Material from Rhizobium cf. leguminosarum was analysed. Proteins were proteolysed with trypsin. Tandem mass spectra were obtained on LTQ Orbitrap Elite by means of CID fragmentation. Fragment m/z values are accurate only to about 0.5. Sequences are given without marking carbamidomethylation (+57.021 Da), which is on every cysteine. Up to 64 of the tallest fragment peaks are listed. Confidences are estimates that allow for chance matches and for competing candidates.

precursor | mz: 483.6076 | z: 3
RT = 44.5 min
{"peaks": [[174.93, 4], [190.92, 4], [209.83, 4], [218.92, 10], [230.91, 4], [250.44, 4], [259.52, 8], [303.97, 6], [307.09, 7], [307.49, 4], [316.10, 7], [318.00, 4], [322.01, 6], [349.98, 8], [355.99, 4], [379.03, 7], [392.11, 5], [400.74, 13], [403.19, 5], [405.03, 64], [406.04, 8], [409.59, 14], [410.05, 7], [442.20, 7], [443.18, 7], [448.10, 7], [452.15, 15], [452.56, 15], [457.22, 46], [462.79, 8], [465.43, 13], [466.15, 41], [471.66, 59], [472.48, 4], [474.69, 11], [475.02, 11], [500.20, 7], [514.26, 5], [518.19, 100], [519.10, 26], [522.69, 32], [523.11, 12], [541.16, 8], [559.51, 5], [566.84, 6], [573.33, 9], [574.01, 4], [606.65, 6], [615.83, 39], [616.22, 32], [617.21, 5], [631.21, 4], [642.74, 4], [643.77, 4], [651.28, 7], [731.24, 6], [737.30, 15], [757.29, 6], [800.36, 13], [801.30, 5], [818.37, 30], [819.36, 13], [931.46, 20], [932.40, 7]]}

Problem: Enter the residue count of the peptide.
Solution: 13 residues long.

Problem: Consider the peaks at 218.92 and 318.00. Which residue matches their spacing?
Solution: They sit 99.08 apart, and that matches valine (V) (residue mass 99.07).

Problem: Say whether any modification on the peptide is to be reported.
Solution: The answer is no.

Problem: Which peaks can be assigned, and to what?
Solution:
mz,ion
174.93,y1 +R
303.97,y2 +E
405.03,y3 +T
518.19,y4 +L
259.52,y4^2
631.21,y5 +I
316.10,y5^2
403.19,y7^2 +SS
615.83,y11^2
651.28,y12^2 +A
218.92,b2 +FA
318.00,b3 +V
731.24,b7
818.37,b8 +S
409.59,b8^2
931.46,b9 +I
466.15,b9^2
522.69,b10^2 +L
573.33,b11^2 +T
500.20,y4-H2O
800.36,b8-H2O
400.74,b8-H2O^2
457.22,b9-H2O^2
406.04,y3 M+1
519.10,y4 M+1
819.36,b8 M+1
932.40,b9 M+1

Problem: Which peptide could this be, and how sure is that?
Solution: {"FAVKPTSSILTER": "99%"}

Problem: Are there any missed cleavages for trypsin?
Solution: It has none.

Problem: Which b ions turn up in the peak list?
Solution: b2, b3, b7, b8, b9, b10 and b11.

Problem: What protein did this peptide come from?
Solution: Chorismate synthase (aroC, B5ZST4, Rhizobium leguminosarum), residues 300 to 312; the same sequence is also encoded elsewhere (other genes: 1).